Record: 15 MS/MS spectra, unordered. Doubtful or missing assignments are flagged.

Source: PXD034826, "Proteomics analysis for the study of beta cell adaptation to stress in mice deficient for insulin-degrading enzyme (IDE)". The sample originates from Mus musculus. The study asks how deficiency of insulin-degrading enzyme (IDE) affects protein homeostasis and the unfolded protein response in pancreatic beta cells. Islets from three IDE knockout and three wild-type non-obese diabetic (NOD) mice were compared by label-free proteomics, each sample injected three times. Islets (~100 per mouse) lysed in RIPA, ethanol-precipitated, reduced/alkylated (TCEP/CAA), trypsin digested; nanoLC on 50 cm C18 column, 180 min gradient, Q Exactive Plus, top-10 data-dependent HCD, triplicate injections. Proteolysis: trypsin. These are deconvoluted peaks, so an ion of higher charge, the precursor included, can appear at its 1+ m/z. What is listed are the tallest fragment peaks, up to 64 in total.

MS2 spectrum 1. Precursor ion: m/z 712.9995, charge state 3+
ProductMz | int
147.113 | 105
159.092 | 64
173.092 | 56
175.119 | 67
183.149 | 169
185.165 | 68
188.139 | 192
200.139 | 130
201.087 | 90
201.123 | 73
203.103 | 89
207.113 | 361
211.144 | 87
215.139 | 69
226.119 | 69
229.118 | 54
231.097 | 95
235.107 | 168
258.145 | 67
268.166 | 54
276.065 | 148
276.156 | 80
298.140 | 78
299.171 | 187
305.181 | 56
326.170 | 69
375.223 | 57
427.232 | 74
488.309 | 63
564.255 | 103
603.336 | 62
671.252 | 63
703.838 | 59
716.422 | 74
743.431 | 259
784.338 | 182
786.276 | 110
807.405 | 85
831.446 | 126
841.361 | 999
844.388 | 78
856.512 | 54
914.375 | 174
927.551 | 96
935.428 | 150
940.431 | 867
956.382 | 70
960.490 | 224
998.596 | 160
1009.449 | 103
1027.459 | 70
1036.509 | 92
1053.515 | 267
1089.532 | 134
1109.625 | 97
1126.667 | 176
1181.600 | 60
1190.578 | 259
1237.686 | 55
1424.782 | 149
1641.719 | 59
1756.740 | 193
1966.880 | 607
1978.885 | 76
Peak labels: none
Ranked matches: unknown
Observed mass: 2135.977 Da

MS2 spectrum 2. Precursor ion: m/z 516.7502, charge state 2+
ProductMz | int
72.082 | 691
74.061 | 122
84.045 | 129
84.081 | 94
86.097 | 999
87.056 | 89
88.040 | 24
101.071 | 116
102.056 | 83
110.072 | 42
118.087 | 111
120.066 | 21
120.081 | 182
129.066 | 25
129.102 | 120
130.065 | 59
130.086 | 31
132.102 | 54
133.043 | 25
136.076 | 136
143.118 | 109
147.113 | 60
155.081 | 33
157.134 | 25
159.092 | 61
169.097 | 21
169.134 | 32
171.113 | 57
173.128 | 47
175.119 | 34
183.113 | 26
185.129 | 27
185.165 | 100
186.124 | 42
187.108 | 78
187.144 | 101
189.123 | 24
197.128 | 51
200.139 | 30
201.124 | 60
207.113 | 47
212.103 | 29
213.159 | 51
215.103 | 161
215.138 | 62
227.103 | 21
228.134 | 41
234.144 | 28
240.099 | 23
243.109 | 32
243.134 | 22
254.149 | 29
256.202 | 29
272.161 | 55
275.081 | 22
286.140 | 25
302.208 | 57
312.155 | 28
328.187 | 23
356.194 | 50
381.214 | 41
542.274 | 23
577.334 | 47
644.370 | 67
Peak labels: none
Ranked matches: unidentified
Observed mass: 1031.486 Da

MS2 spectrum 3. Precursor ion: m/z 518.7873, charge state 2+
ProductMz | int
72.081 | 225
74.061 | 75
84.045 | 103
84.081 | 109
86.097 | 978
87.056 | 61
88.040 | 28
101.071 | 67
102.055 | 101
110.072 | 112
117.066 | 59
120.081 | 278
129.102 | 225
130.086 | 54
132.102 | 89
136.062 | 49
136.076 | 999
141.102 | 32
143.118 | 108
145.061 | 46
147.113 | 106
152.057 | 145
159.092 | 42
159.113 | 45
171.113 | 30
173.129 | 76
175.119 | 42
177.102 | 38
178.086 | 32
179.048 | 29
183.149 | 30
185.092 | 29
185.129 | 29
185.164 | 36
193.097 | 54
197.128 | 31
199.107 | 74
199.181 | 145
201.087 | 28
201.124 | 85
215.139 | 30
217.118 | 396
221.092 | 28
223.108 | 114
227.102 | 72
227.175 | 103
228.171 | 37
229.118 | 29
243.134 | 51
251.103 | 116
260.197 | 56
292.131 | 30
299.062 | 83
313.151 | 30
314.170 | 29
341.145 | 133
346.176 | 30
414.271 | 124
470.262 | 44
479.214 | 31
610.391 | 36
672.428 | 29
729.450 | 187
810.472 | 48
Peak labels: 147.113 y1, 260.197 y2, 672.428 y6, 729.450 y7, 145.061 b2, 129.102 y1-H2O, 130.086 y1-NH3, 117.066 a2, 185.129 int. LA, 193.097 int. GY-CO, 201.124 int. VE-CO, 215.139 int. EL-CO, 221.092 int. GY, 229.118 int. VE, 243.134 int. EL, 314.170 int. ELA, 72.081 imm. V, 84.045 imm. E-H2O, 84.081 imm. K-NH3, 86.097 imm. L/I, 102.055 imm. E, 136.076 imm. Y
Ranked matches:
1. SGYGVELAIK 70%
2. none of these 30%
Observed mass: 1035.560 Da

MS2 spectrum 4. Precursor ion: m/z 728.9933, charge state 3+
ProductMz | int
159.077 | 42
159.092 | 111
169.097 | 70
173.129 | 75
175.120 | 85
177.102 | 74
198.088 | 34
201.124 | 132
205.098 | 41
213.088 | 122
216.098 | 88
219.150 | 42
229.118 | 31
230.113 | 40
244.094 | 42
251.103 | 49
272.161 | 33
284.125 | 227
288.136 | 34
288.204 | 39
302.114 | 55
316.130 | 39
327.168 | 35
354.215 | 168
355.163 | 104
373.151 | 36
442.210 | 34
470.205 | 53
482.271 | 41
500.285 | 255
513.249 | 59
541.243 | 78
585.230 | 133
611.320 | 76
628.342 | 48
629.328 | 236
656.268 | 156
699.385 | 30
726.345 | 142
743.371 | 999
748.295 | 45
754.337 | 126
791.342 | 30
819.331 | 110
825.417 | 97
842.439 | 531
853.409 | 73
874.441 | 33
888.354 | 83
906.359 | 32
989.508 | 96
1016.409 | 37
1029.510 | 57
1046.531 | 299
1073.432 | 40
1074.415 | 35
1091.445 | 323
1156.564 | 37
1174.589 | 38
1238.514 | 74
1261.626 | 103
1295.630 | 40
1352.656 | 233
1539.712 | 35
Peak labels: none
Ranked matches: no peptide assigned
Observed mass: 2183.958 Da

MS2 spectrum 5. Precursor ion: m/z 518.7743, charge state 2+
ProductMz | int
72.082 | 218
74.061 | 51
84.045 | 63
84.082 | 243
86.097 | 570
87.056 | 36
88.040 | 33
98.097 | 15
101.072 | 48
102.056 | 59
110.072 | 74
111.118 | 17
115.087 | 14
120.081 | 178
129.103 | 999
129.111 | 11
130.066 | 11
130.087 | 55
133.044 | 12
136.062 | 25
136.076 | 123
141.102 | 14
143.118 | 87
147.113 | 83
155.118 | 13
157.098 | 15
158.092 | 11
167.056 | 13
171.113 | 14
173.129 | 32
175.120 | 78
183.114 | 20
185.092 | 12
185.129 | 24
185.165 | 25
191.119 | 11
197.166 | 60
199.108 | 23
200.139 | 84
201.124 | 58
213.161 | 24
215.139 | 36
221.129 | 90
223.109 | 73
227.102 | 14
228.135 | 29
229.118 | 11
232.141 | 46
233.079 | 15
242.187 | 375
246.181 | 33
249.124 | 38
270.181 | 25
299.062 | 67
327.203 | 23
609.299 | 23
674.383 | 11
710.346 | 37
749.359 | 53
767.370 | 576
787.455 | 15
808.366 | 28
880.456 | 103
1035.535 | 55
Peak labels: 175.120 y1, 232.141 y2, 609.299 y5, 710.346 y6, 767.370 y7, 880.456 y8, 157.098 b1, 270.181 b2, 327.203 b3, 158.092 y1-NH3, 749.359 y7-H2O, 129.103 a1, 242.187 a2, 143.118 int. IG-CO, 171.113 int. IG, 221.129 int. TF-CO, 249.124 int. TF, 72.082 imm. V, 74.061 imm. T, 84.045 imm. E-H2O, 86.097 imm. L/I, 102.056 imm. E, 120.081 imm. F
Ranked matches:
1. (cam)-VIGTTFEGR 85%
2. none of these 15%
Modified residues: carbamidomethylation on the N-terminus
Theoretical neutral mass: 1035.5349 Da
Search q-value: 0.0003
Observed mass: 1035.534 Da

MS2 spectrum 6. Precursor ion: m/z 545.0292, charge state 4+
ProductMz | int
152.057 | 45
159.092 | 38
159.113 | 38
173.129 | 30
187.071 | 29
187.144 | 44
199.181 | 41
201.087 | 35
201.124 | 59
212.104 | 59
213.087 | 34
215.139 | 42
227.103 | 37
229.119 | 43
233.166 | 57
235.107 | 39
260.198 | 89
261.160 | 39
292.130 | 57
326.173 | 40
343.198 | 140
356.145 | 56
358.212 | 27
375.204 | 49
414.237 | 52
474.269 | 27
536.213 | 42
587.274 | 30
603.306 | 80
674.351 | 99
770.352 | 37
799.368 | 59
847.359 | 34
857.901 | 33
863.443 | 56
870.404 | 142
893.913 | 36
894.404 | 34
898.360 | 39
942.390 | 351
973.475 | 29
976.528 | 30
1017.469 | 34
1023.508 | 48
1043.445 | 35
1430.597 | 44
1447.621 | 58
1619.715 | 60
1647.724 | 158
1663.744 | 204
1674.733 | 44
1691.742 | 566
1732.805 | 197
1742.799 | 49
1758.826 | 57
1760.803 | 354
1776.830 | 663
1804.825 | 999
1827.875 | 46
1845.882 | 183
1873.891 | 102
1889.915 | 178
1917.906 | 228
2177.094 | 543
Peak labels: none
Ranked matches: no reliable match
Observed mass: 2176.088 Da

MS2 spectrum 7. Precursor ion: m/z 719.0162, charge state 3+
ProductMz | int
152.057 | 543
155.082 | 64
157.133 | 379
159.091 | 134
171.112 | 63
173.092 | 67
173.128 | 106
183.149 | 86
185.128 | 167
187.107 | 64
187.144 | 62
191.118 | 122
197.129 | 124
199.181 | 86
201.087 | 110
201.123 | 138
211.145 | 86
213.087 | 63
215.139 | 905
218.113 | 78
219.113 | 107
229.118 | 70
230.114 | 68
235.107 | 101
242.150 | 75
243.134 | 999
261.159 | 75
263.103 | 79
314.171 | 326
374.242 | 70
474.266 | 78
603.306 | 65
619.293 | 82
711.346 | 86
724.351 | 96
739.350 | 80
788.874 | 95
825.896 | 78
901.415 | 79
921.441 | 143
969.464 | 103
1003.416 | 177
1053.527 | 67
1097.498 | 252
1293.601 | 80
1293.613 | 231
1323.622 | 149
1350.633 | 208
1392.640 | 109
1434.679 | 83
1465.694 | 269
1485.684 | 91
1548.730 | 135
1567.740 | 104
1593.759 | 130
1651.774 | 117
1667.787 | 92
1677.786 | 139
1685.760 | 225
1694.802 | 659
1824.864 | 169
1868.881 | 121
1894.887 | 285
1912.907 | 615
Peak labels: none
Ranked matches: none found
Observed mass: 2154.027 Da

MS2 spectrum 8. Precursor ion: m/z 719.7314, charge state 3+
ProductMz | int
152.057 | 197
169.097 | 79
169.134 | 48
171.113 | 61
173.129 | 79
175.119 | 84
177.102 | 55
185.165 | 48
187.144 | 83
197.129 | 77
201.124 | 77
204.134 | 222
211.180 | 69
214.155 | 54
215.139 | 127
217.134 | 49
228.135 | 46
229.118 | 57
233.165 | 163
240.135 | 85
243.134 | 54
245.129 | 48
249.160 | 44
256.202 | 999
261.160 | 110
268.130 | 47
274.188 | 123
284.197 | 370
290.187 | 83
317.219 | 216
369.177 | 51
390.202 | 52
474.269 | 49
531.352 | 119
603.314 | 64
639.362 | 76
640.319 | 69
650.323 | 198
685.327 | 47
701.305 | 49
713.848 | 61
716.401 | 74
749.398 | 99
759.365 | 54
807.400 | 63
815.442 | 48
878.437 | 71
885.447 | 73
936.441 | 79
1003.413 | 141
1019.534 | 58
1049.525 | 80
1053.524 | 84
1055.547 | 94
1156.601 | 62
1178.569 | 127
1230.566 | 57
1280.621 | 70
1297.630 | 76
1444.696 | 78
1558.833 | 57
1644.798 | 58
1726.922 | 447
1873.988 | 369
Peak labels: 204.134 y2, 317.219 y3, 531.352 y5, 1558.833 y14, 815.442 y15^2+, 1726.922 y16, 1873.988 y17, 171.113 b1, 284.197 b2, 256.202 a2, 169.097 int. PA, 187.144 int. IT-CO, 197.129 int. IT-H2O, 201.124 int. DL-CO, 215.139 int. IT, 217.134 int. FP-CO, 229.118 int. DL, 233.165 int. IF-CO, 240.135 int. PAA, 245.129 int. FP, 261.160 int. IF, 369.177 int. PAAE
Ranked matches:
1. (cam)-IIFPAAEDKDQDLITIIGK 35%
2. none of these 65%
Observed mass: 2156.172 Da

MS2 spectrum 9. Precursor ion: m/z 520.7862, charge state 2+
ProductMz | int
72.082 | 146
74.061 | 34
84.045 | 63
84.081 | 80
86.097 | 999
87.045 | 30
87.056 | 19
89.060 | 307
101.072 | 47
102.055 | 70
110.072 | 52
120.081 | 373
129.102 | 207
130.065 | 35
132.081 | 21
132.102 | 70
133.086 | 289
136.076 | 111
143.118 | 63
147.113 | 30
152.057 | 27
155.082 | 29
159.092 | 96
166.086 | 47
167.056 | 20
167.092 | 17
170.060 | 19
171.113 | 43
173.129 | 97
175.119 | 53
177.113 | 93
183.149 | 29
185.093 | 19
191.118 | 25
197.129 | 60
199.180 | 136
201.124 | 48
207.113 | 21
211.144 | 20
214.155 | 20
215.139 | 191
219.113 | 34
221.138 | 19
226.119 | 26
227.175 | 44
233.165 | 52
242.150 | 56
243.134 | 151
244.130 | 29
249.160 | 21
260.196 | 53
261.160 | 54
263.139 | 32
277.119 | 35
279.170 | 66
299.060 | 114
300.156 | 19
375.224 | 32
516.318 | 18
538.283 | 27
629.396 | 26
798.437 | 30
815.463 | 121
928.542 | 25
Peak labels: 132.102 y1, 260.196 y2, 375.224 y3, 538.283 y4, 798.437 y6, 243.134 b2, 215.139 a2, 84.045 imm. E-H2O, 84.081 imm. K-NH3, 86.097 imm. L/I, 102.055 imm. E, 120.081 imm. F, 136.076 imm. Y
Ranked matches:
1. LEFLYDKL 65%
2. none of these 35%
Observed mass: 1039.558 Da

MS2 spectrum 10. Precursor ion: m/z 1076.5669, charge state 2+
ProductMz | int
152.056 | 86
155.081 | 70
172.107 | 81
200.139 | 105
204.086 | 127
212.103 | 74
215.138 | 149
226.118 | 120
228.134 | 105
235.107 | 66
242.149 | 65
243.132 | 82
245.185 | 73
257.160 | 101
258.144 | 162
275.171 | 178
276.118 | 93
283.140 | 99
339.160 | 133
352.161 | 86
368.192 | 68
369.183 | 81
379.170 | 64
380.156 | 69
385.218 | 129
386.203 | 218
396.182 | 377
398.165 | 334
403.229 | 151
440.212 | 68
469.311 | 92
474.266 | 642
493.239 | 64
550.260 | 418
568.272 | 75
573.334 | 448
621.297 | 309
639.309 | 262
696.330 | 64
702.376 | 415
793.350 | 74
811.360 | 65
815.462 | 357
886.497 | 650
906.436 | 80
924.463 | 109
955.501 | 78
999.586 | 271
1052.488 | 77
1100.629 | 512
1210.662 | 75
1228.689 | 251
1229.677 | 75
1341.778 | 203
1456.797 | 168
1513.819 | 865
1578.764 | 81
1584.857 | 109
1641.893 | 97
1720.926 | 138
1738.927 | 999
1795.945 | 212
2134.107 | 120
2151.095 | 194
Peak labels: 886.497 y9, 398.165 b4, 568.272 b6, 380.156 b4-H2O, 550.260 b6-H2O
Ranked matches:
1. QGDPGIEGPIGFPGPKGVPGFK isolated at M+1 35%
2. RETSVGFQNGLNYIAIDVR 15%
3. none of these 50%
Observed mass: 2151.119 Da (M+1 peak)

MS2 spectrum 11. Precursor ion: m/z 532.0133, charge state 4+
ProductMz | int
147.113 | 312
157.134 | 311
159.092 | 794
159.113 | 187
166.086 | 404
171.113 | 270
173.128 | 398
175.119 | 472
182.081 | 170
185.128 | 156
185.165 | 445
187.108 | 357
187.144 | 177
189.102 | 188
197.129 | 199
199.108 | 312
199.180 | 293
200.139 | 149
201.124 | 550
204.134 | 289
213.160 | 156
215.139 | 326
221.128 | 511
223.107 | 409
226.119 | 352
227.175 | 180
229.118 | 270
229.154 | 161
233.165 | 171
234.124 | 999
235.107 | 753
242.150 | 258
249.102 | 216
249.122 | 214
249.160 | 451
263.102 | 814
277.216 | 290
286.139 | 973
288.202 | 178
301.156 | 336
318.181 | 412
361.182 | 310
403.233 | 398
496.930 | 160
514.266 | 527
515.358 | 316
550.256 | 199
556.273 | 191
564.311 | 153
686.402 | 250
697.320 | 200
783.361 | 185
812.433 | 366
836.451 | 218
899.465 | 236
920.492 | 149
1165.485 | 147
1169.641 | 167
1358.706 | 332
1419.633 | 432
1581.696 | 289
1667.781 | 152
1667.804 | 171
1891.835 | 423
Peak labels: none
Ranked matches: none found
Observed mass: 2124.024 Da

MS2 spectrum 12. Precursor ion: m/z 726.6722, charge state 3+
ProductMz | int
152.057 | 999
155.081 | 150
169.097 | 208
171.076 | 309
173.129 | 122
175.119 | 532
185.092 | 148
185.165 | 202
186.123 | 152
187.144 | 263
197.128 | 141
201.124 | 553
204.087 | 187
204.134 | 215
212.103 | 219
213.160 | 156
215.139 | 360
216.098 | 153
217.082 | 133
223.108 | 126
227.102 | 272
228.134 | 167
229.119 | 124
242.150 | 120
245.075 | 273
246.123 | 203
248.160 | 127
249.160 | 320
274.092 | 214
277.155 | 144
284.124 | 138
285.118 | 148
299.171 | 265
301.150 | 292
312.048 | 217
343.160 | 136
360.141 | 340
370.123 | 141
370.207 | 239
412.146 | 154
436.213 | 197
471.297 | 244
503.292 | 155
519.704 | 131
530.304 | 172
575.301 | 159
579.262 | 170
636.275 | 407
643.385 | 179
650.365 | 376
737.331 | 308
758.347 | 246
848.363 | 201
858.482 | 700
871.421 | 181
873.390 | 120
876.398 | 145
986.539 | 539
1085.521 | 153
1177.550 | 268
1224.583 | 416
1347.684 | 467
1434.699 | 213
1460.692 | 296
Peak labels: 204.134 y2, 579.262 y6, 636.275 y7, 737.331 y8, 758.347 b6, 871.421 b7, 436.213 b7^2+, 1085.521 b9, 186.123 y2-H2O, 848.363 y9-NH3
Ranked matches:
1. K(cam)HGC(cam)AFLVDEVQTGGGC(cam)TGK 15%
2. (cam)-KHGC(cam)AFLVDEVQTGGGC(cam)TGK 15%
3. KH(cam)GC(cam)AFLVDEVQTGGGC(cam)TGK 5%
4. none of these 65%
Observed mass: 2176.995 Da

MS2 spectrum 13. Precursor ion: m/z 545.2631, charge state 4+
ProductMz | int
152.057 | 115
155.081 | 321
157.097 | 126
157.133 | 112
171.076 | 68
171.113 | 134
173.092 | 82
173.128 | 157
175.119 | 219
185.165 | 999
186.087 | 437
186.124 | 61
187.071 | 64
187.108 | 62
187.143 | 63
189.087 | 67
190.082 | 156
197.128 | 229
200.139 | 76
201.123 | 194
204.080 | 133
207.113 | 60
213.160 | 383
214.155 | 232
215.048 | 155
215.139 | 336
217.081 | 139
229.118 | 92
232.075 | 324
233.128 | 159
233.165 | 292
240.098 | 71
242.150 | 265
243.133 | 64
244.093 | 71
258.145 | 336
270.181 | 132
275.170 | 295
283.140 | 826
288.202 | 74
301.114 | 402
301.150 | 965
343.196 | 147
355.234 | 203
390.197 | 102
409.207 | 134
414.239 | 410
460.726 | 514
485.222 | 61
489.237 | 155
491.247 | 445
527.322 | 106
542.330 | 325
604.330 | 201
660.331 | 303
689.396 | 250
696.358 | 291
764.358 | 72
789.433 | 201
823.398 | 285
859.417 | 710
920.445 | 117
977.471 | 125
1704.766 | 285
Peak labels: 275.170 y2, 390.197 y3, 491.247 y4, 604.330 y5, 764.358 y6, 213.160 b2, 270.181 b3, 258.145 y2-NH3, 1704.766 y14-H2O, 185.165 a2
Ranked matches:
1. VIGVSSFH(cam)AMAEQC(cam)ITDQK 10%
2. VIGVSSFHAM(cam)AEQC(cam)ITDQK 10%
3. (cam)-VIGVSSFHAMAEQC(cam)ITDQK 5%
4. none of these 75%
Observed mass: 2177.023 Da

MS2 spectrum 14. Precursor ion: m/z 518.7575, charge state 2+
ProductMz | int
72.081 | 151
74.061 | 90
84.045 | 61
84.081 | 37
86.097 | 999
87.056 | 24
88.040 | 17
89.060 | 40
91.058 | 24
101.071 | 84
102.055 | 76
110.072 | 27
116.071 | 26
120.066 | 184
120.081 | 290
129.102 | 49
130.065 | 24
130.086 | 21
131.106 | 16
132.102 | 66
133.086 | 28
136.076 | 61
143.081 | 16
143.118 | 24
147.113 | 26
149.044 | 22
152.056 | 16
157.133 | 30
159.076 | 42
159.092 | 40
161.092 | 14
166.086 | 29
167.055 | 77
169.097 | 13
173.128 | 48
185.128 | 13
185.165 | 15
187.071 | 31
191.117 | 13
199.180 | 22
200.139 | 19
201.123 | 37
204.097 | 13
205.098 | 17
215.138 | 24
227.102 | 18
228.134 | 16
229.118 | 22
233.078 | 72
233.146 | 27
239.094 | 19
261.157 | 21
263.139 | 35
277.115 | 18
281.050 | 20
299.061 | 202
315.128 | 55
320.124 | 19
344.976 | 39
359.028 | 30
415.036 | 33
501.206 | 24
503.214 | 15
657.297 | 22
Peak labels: 120.066 y1, 233.146 y2, 187.071 b2, 315.128 b3, 501.206 b4, 657.297 b6, 102.055 y1-H2O, 215.138 y2-H2O, 88.040 a1, 159.076 a2, 205.098 int. GF, 261.157 int. FI, 72.081 imm. V, 74.061 imm. T, 84.045 imm. Q-NH3, 86.097 imm. L/I, 101.071 imm. Q, 120.081 imm. F, 159.092 imm. W
Ranked matches:
1. DAQWVGFIT 70%
2. none of these 30%
Observed mass: 1035.500 Da

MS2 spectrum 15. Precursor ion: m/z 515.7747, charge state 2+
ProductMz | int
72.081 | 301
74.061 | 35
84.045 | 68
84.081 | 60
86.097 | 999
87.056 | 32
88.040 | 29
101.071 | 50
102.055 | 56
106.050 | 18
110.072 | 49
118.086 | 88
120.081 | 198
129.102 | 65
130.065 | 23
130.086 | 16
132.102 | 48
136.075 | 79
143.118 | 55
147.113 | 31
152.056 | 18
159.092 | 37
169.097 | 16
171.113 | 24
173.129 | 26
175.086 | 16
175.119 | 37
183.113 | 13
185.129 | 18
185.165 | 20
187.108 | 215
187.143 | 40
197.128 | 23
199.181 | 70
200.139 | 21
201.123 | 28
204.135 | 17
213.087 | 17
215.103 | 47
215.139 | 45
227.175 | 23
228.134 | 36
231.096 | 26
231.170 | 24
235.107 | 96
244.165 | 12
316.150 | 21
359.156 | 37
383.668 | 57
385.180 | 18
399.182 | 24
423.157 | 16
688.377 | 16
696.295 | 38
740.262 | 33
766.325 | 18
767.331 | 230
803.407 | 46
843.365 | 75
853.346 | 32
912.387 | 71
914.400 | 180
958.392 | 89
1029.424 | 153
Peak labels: none
Ranked matches: no peptide assigned
Observed mass: 1029.535 Da